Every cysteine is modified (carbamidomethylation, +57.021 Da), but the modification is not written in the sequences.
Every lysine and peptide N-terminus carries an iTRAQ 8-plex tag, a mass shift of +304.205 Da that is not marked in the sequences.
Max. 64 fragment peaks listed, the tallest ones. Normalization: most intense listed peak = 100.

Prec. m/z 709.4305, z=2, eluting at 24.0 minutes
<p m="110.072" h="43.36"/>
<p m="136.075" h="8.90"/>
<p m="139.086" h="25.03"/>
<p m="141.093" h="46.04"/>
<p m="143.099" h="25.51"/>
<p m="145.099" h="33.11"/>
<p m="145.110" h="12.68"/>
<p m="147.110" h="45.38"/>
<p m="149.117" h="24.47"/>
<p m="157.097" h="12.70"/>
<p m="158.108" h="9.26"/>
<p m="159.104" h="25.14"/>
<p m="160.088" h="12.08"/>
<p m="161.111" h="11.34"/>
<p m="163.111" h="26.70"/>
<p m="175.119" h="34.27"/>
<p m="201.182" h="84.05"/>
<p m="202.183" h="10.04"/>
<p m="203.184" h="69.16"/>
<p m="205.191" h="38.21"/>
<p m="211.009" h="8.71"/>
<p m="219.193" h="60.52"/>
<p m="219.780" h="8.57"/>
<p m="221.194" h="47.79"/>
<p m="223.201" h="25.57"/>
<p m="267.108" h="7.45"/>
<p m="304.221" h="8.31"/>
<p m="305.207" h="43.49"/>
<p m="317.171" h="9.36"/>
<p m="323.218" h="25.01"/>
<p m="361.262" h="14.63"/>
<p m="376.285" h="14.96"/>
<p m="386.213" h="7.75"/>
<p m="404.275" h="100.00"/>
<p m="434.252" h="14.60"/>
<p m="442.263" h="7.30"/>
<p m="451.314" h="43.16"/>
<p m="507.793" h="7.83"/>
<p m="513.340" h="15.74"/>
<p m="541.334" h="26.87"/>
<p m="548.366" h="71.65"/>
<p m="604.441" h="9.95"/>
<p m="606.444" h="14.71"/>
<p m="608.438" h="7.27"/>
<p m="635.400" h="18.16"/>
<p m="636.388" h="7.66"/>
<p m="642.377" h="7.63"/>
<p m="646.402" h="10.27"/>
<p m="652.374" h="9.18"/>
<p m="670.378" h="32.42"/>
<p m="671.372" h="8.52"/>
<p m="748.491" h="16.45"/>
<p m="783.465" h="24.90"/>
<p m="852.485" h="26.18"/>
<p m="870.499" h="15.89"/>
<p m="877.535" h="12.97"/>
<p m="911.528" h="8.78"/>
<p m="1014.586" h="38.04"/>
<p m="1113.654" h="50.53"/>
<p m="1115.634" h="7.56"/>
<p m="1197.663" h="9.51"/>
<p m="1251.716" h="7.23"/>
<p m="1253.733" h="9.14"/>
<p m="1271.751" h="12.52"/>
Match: VHELSPK
Confidence: confident
Mods: only the fixed ones
Calculated monoisotopic mass: 1416.8550 Da
Error: -6.0 ppm
Cleavages seen: 6 of 6
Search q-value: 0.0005
Cleavage: one end was not made by the enzyme
Order not fixed by the main ion series: none
What each peak is: 451.314 is y1, 548.366 is y2, 635.400 is y3, 748.491 is y4, 877.535 is y5, 1014.586 is y6, 507.793 is y6++, 404.275 is b1, 541.334 is b2, 670.378 is b3, 783.465 is b4, 870.499 is b5, 652.374 is b3-H2O, 852.485 is b5-H2O, 376.285 is a1, 513.340 is a2, 642.377 is a3, 110.072 is immonium H

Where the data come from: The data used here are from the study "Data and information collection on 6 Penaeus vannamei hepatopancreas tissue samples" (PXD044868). Taxon: Penaeus vannamei. The sample: material: hepatopancreas; treatment: white spot syndrome virus infection; time: 12 h post infection. Peptides were produced with trypsin as the protease. Data were collected on Q Exactive HF.